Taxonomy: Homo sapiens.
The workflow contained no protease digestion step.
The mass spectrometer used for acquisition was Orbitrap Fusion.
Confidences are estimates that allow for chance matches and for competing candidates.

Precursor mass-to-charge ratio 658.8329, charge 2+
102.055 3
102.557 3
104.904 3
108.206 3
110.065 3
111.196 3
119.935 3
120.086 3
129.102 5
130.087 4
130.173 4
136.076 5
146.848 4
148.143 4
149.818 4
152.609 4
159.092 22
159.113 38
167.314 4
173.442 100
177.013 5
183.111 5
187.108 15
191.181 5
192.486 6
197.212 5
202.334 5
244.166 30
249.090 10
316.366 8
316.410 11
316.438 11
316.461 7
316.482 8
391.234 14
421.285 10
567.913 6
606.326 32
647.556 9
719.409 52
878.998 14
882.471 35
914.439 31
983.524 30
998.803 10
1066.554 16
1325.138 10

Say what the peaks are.
y2 +PK 244.166; y3 +F 391.234; y5 +SQ 606.326; y6 +L 719.409; y7 +Y 882.471; y8 +T 983.524; b2 +SV 187.108; y1-H2O 129.102; y1-NH3 130.087; y9-CH4SO 1066.554; a2 159.113; M[Oxidation]T internal 249.090; Y immonium 136.076

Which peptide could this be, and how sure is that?
SVM[Oxidation]TYLSQFPK (prob. 0.99)

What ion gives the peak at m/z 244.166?
That peak, m/z 244.166, is y2: the last 2 residues (PK), charge 1+.

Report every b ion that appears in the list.
b2.